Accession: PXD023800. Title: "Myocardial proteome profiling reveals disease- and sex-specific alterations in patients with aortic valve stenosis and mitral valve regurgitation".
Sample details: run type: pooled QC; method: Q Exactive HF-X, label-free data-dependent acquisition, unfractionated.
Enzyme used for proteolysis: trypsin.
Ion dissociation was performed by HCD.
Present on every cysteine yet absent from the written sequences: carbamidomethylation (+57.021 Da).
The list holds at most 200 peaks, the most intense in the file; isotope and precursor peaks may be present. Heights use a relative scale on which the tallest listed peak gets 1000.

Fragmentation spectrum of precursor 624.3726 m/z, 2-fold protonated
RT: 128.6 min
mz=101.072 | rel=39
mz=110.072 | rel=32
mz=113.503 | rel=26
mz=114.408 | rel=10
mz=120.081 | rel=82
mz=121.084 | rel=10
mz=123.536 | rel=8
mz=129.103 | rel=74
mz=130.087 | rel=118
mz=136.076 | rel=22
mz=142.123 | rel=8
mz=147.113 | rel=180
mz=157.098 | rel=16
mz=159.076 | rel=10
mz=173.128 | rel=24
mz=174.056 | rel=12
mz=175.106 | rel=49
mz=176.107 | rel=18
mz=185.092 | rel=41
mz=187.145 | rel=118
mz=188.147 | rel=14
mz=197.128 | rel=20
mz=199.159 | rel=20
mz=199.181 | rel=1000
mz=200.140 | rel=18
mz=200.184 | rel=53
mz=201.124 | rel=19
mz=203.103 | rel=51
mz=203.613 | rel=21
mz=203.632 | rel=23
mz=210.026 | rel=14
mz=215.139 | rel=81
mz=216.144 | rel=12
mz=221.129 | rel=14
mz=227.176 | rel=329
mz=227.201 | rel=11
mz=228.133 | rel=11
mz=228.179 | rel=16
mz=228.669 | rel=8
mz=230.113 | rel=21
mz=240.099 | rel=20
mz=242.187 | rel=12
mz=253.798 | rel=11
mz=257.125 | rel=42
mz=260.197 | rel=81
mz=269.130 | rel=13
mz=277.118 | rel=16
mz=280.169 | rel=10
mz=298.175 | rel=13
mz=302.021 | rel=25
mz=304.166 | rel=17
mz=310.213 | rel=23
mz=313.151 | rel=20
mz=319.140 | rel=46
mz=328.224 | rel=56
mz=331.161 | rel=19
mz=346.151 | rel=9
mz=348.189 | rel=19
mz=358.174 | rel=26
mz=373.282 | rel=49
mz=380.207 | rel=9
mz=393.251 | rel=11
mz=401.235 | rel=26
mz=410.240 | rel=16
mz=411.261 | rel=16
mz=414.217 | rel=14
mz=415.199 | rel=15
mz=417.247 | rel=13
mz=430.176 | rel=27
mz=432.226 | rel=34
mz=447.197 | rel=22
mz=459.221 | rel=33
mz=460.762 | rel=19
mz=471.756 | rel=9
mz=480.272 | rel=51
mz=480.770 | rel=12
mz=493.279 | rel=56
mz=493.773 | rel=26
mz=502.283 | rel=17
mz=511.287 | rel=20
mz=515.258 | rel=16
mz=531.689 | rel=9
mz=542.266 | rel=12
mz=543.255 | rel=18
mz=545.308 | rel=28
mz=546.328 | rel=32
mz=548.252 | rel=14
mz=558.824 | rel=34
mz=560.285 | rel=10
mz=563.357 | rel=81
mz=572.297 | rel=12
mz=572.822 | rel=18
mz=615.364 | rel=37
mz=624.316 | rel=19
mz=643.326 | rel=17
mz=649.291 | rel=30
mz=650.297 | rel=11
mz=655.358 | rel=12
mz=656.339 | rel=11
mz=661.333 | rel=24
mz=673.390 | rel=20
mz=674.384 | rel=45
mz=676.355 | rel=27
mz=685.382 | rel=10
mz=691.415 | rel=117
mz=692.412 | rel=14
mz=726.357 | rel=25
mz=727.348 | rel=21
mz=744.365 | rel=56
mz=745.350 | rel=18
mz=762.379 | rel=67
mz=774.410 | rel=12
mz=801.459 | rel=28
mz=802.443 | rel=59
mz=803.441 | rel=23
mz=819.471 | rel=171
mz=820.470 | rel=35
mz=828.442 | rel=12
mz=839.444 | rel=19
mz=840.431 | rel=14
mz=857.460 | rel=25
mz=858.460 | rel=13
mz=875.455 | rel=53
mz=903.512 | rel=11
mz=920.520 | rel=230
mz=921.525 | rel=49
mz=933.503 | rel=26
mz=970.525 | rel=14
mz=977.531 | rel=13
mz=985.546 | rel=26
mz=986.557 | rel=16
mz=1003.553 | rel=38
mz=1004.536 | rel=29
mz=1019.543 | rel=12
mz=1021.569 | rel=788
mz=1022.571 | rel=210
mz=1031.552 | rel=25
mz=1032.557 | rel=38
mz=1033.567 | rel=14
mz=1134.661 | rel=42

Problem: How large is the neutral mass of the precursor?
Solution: Using (m/z − 1.00728) × 2, the mass is 1246.731 Da.

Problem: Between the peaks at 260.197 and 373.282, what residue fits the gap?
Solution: They sit 113.085 apart, and that matches leucine or isoleucine (L/I) (residue mass 113.084).

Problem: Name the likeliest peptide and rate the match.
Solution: LITTQQW(+3.99)LIK (90%)

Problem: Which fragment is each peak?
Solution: 101.072 Imm-Q, 129.103 y1-H2O, 130.087 y1-NH3, 147.113 y1, 175.106 int(TT-CO), 185.092 int(TT-H2O), 187.145 int(IT-CO), 188.147 int(IT-CO) isotope, 197.128 int(IT-H2O), 199.181 a2, 200.184 a2 isotope, 203.103 int(TT), 215.139 int(IT), 216.144 int(IT) isotope, 227.176 b2, 228.179 b2 isotope, 230.113 int(TQ), 242.187 y2-H2O, 257.125 int(QQ), 260.197 y2, 304.166 int(W(+3.99)L), 310.213 b3-H2O, 313.151 int(TTQ-H2O), 319.140 int(QW(+3.99)), 328.224 b3, 331.161 int(TTQ), 358.174 int(TQQ), 373.282 y3, 410.240 y6++, 411.261 b4-H2O, 417.247 int(W(+3.99)LI), 432.226 int(QW(+3.99)L), 447.197 int(QQW(+3.99)), 459.221 int(TTQQ), 460.762 y7++, 502.283 y8-H2O++, 511.287 y8++, 545.308 int(QW(+3.99)LI), 546.328 y4-NH3, 558.824 y9-H2O++, 560.285 int(QQW(+3.99)L), 563.357 y4, 615.364 precursor-H2O++, 674.384 y5-NH3, 685.382 b6, 691.415 y5, 692.412 y5 isotope, 802.443 y6-NH3, 803.441 y6-NH3 isotope, 819.471 y6, 820.470 y6 isotope, 857.460 b7-H2O, 858.460 b7-H2O isotope, 875.455 b7, 920.520 y7, 921.525 y7 isotope, 1003.553 y8-H2O, 1004.536 y8-NH3, 1021.569 y8, 1022.571 y8 isotope, 1134.661 y9

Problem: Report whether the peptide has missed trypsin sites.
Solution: Missed cleavages: none.